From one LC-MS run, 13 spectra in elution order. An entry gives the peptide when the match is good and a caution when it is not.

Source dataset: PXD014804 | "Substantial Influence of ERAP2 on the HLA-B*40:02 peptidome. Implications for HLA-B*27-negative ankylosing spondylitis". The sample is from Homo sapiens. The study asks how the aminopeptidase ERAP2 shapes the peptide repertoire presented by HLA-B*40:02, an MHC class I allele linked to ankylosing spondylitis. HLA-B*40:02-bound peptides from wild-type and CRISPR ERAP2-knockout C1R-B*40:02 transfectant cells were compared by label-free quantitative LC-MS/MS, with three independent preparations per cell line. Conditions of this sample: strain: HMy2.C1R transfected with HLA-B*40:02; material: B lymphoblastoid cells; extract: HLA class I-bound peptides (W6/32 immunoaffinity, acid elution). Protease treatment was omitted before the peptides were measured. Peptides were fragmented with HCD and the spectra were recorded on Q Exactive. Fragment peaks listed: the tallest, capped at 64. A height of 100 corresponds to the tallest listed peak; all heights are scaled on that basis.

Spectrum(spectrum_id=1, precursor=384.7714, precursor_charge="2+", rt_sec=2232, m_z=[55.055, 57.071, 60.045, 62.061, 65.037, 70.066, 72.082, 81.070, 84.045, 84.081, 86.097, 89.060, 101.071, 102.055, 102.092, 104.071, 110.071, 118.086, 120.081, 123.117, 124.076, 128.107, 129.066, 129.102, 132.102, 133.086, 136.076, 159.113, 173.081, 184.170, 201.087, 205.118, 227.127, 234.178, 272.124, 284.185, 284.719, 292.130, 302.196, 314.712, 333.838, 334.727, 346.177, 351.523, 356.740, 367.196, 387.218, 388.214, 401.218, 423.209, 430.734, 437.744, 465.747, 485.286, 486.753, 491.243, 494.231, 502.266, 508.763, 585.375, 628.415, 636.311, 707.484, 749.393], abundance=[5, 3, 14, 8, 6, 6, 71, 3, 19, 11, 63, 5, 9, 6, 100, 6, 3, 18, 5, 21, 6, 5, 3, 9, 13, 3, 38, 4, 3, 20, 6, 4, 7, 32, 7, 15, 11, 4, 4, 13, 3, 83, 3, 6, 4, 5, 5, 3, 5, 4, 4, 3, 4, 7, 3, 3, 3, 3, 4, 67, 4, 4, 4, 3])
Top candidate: unidentified

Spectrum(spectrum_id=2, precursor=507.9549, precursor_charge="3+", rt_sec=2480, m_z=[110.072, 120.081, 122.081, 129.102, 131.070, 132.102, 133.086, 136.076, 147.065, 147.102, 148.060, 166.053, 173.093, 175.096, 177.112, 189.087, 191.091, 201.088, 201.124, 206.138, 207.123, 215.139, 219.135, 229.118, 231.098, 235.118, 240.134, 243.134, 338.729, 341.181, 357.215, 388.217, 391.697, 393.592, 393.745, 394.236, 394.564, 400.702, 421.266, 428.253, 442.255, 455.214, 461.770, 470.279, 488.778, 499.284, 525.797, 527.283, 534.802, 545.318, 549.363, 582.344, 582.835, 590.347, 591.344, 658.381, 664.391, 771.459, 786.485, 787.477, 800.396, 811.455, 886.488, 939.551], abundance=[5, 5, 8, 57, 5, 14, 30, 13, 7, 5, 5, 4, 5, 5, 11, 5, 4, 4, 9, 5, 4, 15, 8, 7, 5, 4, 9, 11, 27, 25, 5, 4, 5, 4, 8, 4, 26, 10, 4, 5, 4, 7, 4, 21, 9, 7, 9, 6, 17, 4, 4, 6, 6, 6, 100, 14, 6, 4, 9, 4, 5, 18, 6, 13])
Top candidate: none found

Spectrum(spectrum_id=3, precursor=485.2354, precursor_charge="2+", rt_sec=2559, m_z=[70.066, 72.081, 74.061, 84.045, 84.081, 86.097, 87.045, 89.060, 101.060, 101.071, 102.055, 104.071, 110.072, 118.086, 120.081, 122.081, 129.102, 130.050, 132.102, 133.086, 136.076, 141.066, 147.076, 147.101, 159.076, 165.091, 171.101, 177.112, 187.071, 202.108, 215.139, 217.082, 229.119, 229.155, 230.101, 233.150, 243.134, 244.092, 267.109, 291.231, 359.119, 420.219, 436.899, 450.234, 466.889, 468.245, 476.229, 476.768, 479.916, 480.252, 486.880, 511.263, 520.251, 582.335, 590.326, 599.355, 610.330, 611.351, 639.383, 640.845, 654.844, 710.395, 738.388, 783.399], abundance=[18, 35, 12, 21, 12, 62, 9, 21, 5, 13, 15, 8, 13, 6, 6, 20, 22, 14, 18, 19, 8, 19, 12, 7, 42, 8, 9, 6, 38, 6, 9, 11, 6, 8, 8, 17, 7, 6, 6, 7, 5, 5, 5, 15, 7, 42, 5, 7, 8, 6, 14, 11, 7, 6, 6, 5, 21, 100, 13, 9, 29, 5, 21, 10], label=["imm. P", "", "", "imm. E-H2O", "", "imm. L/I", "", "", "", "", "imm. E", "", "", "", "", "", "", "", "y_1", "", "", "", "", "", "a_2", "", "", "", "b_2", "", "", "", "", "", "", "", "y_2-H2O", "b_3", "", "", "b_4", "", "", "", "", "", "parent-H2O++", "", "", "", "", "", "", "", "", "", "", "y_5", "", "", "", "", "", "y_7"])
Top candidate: GEGDPRPEL [0.45]

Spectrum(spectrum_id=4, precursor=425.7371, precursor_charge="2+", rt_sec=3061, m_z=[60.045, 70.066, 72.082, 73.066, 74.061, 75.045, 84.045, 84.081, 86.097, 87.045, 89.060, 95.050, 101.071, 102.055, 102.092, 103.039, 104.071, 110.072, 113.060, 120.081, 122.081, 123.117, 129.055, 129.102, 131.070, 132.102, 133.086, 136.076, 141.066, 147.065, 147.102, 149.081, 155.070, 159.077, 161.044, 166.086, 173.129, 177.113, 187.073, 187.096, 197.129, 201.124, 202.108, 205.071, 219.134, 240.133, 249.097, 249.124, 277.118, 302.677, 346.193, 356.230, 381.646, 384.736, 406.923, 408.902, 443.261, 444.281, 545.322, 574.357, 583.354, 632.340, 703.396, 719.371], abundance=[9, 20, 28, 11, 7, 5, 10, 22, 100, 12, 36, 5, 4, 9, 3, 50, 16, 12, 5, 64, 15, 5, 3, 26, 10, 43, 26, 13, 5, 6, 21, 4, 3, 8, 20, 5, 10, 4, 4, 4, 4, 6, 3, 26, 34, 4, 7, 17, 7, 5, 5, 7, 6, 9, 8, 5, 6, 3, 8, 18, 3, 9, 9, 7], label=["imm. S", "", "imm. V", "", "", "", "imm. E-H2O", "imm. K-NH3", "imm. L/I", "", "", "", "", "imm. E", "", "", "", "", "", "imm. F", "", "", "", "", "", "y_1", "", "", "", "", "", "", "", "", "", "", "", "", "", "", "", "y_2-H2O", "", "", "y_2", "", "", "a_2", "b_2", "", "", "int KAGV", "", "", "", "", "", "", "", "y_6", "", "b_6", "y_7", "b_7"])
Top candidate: FEKAGVSI [0.50]

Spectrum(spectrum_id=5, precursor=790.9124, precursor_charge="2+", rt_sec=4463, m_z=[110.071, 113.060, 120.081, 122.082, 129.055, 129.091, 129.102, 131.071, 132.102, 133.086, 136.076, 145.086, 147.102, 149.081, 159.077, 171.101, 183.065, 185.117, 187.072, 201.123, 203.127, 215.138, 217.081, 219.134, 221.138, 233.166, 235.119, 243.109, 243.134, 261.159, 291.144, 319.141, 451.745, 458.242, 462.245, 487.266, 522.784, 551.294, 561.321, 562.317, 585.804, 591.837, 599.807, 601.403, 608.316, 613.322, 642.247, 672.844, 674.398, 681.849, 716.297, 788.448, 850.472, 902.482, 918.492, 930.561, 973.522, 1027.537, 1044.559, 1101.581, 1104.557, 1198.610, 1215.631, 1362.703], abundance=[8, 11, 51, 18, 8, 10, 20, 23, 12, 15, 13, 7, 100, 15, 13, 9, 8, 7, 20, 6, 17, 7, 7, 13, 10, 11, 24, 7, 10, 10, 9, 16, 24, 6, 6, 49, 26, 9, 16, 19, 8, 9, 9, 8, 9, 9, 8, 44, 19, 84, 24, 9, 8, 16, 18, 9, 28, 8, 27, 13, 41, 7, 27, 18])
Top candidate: no peptide assigned

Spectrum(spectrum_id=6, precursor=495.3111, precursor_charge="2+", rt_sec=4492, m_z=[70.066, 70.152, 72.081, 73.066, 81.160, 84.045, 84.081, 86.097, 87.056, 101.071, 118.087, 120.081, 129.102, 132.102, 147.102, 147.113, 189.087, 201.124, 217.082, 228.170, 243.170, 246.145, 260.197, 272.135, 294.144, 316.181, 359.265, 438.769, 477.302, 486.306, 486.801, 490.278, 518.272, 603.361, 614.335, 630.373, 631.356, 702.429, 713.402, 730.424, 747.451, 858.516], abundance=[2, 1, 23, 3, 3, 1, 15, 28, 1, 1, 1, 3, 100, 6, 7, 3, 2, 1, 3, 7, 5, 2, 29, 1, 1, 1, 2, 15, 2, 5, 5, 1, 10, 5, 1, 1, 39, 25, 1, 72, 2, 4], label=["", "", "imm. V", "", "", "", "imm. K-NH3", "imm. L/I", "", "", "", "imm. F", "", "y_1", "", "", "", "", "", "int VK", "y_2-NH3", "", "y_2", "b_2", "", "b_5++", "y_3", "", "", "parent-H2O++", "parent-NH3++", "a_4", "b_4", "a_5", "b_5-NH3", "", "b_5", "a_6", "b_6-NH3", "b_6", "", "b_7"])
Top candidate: RDFVLVKL [0.90]
Elemental formula: C47H80N12O11; Intensity explained: 65%; Protein match: Histone acetyltransferase type B catalytic subunit (HAT1, O14929); Protein positions: 286-293; Species: Homo sapiens; Order not shown by the fragments: R1-D2, F3-V4

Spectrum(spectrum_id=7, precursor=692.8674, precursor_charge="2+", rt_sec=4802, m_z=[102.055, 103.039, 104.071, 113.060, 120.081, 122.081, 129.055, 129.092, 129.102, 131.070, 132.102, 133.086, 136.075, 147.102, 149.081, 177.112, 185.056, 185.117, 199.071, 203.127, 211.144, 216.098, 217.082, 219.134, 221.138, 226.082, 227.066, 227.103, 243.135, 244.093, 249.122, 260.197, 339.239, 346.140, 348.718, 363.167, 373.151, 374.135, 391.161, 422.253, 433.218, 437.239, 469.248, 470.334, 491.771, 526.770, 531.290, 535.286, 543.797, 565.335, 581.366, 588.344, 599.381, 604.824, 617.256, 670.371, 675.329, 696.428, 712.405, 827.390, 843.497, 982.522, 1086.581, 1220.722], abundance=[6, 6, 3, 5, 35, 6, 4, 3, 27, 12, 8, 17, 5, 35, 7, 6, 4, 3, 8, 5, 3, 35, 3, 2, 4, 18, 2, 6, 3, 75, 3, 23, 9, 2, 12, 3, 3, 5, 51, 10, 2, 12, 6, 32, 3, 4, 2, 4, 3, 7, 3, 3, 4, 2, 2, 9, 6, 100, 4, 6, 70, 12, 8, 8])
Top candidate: no reliable match

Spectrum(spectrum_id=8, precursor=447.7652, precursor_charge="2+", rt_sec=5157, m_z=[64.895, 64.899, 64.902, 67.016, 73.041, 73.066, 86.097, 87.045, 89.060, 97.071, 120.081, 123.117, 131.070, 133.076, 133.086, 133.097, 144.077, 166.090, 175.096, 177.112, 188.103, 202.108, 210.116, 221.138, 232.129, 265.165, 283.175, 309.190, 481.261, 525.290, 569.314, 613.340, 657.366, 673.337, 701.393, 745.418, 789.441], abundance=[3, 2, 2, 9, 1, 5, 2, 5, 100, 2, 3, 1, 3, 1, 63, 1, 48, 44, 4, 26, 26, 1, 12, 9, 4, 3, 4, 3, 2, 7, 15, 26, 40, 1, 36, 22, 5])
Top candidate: none found

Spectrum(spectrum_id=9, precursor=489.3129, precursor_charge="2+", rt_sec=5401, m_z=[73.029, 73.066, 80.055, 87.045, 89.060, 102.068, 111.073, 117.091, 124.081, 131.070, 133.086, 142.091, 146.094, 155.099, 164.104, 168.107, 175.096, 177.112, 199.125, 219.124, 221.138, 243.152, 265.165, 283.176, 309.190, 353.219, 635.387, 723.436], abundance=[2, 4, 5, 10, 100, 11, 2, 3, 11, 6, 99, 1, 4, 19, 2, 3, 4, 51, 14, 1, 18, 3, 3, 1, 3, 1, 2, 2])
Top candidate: not identified

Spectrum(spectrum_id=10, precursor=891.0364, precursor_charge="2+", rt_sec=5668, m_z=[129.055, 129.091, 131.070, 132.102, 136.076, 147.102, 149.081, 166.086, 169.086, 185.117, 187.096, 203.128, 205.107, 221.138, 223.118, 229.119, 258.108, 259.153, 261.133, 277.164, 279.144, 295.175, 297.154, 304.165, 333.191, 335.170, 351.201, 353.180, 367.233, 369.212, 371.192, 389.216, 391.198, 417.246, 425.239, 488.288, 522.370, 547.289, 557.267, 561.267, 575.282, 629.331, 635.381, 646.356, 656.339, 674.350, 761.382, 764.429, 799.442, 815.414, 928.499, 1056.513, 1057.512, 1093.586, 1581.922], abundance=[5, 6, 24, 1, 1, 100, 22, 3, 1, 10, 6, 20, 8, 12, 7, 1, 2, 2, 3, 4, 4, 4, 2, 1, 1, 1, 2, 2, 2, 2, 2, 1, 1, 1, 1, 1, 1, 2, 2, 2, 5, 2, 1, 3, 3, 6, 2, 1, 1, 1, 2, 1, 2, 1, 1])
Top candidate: no reliable match

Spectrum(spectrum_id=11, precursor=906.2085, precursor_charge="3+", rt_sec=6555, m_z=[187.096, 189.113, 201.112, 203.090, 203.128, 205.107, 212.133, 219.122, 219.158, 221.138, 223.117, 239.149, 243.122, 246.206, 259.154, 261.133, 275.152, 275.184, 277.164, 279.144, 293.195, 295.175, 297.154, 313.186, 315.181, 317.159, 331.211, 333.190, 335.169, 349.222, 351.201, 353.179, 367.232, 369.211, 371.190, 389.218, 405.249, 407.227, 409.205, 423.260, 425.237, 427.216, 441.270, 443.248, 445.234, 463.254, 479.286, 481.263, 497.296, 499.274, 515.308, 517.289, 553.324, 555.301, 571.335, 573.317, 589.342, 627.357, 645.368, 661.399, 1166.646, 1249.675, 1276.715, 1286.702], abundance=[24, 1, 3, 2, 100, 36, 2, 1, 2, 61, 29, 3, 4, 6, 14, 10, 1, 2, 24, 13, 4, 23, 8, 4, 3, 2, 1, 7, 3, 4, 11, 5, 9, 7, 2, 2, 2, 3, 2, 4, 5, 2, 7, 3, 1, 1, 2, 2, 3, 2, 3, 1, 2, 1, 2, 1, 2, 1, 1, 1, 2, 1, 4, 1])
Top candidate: not identified

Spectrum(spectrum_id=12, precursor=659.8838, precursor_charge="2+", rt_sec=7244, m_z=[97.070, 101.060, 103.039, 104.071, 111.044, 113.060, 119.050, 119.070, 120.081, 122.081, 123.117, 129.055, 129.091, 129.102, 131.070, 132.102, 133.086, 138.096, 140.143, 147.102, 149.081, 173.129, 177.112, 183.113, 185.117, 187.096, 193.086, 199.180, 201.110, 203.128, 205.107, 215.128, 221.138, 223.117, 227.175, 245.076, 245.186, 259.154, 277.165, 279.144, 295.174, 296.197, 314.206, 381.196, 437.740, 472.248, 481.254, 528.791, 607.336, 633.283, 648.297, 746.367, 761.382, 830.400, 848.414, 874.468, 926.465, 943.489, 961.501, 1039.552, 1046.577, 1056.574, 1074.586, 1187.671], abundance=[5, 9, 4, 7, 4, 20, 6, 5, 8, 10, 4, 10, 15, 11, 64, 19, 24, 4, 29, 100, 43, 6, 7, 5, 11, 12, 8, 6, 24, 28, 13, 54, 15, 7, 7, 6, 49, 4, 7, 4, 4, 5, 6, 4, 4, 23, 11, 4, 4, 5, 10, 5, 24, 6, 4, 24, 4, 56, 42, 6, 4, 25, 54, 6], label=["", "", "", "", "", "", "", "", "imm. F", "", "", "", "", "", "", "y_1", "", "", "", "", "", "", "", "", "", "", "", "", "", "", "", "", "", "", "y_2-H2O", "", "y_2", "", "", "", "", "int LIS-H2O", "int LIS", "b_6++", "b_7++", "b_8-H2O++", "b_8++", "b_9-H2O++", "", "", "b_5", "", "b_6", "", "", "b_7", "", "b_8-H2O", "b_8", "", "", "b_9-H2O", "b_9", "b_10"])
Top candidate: KDFEQLISIIL [0.95]
Elemental formula: C62H103N13O18; Intensity explained: 38%; Order not shown by the fragments: K1-Q5

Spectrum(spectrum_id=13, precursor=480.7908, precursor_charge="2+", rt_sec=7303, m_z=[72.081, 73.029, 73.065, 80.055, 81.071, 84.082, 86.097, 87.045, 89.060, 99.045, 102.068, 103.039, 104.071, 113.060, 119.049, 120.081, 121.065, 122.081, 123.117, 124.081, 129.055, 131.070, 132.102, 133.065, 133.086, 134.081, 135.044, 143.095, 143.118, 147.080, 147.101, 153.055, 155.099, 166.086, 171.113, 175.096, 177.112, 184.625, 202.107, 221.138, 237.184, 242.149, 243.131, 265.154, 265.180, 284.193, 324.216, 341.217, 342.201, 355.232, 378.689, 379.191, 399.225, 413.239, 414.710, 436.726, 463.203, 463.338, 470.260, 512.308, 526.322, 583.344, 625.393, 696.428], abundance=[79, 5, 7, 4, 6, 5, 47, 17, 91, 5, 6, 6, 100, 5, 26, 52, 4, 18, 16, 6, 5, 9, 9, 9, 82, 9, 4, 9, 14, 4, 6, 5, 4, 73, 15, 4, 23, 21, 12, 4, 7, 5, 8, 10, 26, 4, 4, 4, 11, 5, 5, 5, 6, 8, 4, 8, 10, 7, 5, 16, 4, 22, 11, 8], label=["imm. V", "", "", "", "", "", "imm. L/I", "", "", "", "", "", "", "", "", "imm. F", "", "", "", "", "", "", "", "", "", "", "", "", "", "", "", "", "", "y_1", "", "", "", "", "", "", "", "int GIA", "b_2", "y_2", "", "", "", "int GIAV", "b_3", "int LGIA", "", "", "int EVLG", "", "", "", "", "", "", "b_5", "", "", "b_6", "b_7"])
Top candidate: IEVLGIAVF [0.90]
Elemental formula: C47H77N9O12; Intensity explained: 33%; Protein match: GPI ethanolamine phosphate transferase 2, catalytic subunit (PIGG, Q5H8A4); Protein positions: 15-23; Species: Homo sapiens; Order not shown by the fragments: I1-E2, L4-G5